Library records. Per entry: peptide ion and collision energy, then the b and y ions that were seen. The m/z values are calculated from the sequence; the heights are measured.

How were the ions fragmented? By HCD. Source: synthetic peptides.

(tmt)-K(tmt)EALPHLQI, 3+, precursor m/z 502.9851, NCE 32
132.102 [10] <y_1>
260.160 [80] <y_2>
358.739 [30] <b_2++>
373.245 [30] <y_3>
394.258 [80] <b_3++>
450.800 [669] <b_4++>
499.326 [290] <b_5++>
567.855 [999] <b_6++>
607.356 [20] <y_5>
624.397 [190] <b_7++>
787.508 [10] <b_3>
900.592 [60] <b_4>

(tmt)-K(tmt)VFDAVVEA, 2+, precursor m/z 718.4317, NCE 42
474.800 [999] <b_4++>
510.318 [450] <b_5++>
559.852 [140] <b_6++>
587.428 [40] <b_1>
609.387 [20] <b_7++>
686.497 [10] <b_2>
948.592 [80] <b_4>
1019.629 [50] <b_5>
1118.697 [20] <b_6>

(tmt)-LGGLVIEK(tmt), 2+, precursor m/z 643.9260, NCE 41
343.254 [460] <b_1>
359.239 [10] <y_4++>
376.276 [649] <y_1>
400.276 [200] <b_2>
457.297 [460] <b_3>
505.318 [529] <y_2>
570.381 [999] <b_4>
618.402 [689] <y_3>
669.450 [939] <b_5>
717.471 [340] <y_4>
782.534 [400] <b_6>
830.555 [90] <y_5>
887.576 [140] <y_6>
911.576 [320] <b_7>
944.598 [559] <y_7>

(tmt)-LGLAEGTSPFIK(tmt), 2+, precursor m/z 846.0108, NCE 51
343.254 [569] <b_1>
376.276 [380] <y_1>
400.276 [999] <b_2>
489.360 [140] <y_2>
513.360 [539] <b_3>
584.397 [280] <b_4>
636.428 [40] <y_3>
713.440 [170] <b_5>
733.481 [50] <y_4>
770.461 [120] <b_6>
820.513 [10] <y_5>
871.509 [40] <b_7>
958.541 [10] <b_8>

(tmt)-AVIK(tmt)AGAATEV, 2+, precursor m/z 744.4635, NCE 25
301.207 [120] <b_1>
348.177 [30] <y_3>
400.276 [110] <b_2>
471.331 [90] <b_5++>
499.842 [60] <b_6++>
513.360 [80] <b_3>
535.360 [190] <b_7++>
547.272 [10] <y_6>
570.879 [350] <b_8++>
618.309 [20] <y_7>
621.403 [470] <b_9++>
685.924 [999] <b_10++>
870.618 [30] <b_4>
941.655 [20] <b_5>
975.567 [50] <y_8>
1069.713 [10] <b_7>
1088.651 [60] <y_9>
1140.750 [20] <b_8>
1187.720 [40] <y_10>

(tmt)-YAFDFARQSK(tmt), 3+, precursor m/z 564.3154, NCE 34
374.237 [20] <y_4++>
376.276 [80] <y_1>
393.234 [90] <b_1>
409.756 [10] <y_5++>
463.308 [160] <y_2>
464.271 [70] <b_2>
483.290 [999] <y_6++>
540.804 [20] <y_7++>
550.790 [70] <b_7++>
591.366 [160] <y_3>
611.339 [50] <b_3>
614.338 [20] <y_8++>
649.856 [70] <y_9++>
658.335 [10] <b_9++>
726.366 [480] <b_4>
873.434 [50] <b_5>
944.472 [10] <b_6>

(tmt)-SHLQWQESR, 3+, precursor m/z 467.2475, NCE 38
175.119 [150] <y_1>
227.634 [180] <b_2++>
262.151 [270] <y_2>
284.176 [50] <b_3++>
317.202 [220] <b_1>
348.206 [150] <b_4++>
391.194 [140] <y_3>
441.245 [30] <b_5++>
454.261 [999] <b_2>
519.252 [260] <y_4>
567.345 [280] <b_3>
695.404 [100] <b_4>
705.331 [410] <y_5>
833.390 [120] <y_6>
946.474 [20] <y_7>

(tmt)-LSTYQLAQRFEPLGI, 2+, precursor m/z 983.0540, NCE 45
189.123 [90] <y_2>
302.207 [100] <y_3>
343.254 [999] <b_1>
399.260 [180] <y_4>
430.286 [460] <b_2>
531.334 [490] <b_3>
645.872 [60] <b_9++>
694.397 [500] <b_4>
822.456 [859] <b_5>
831.472 [60] <y_7>
935.540 [260] <b_6>
1006.577 [170] <b_7>
1030.568 [110] <y_9>
1134.636 [60] <b_8>
1143.652 [50] <y_10>

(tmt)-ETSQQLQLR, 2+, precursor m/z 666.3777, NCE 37
175.119 [679] <y_1>
288.203 [90] <y_2>
359.213 [380] <b_1>
416.262 [80] <y_3>
460.260 [220] <b_2>
547.292 [340] <b_3>
675.351 [639] <b_4>
785.463 [80] <y_6>
803.410 [999] <b_5>
872.495 [330] <y_7>
916.494 [490] <b_6>
973.543 [639] <y_8>
1044.552 [310] <b_7>

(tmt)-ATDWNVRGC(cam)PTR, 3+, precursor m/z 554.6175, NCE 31
175.119 [160] <y_1>
301.207 [20] <b_1>
373.219 [30] <y_3>
373.690 [10] <y_6++>
402.255 [20] <b_2>
423.224 [20] <y_7++>
517.282 [579] <b_3>
536.790 [30] <b_7++>
573.285 [999] <y_9++>
590.271 [130] <y_5>
630.799 [10] <y_10++>
645.317 [150] <b_9++>
681.323 [30] <y_11++>
693.843 [20] <b_10++>
703.361 [50] <b_4>
744.367 [160] <b_11++>
817.404 [80] <b_5>
916.473 [20] <b_6>